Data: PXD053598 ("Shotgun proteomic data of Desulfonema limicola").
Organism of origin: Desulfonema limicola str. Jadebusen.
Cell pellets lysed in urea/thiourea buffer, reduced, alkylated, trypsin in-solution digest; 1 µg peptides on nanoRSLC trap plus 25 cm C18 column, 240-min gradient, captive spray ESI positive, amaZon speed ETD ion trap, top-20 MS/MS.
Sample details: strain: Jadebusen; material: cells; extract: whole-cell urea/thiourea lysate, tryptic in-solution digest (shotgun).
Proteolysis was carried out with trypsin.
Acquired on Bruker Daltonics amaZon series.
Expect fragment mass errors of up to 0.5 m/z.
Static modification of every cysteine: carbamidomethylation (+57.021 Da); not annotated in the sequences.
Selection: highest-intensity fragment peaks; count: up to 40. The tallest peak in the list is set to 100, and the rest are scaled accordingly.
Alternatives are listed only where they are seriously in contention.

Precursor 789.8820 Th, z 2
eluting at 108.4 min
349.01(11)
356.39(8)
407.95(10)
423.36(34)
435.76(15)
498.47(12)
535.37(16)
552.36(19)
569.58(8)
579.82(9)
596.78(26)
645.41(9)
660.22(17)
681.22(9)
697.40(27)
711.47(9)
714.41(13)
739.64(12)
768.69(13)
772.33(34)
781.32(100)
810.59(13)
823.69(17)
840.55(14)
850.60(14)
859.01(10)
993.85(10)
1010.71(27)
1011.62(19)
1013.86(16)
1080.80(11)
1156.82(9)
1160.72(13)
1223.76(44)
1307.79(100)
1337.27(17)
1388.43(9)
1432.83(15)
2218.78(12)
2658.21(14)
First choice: ANGINVCENLAYLK
Certainty: 90%
Modifications: only the fixed ones
Molecular formula: C68H111N19O22S
Intensity explained: 46%
Protein match: Succinate--CoA ligase [ADP-forming] subunit alpha (sucD, A0A975GFM0)
Position in protein: 268-281
Taxon: Desulfonema limicola
Neutral mass: 1577.749 Da
Residues the ladder does not order: A1-N2, G3-I4, N5-V6, E8-A11, Y12-L13
Peaks accounted for:
b4+	356.39
y3+	423.36
b6-NH3+	552.36
b6+	569.58
y11-H2O++	660.22
y12++	697.40
b7-H2O+	711.47
precursor-H2O++	781.32
b8-H2O+	840.55
y7+	850.60
y8+	1010.71
y8+ isotope	1011.62
b11+	1156.82
y10+	1223.76
b13+	1432.83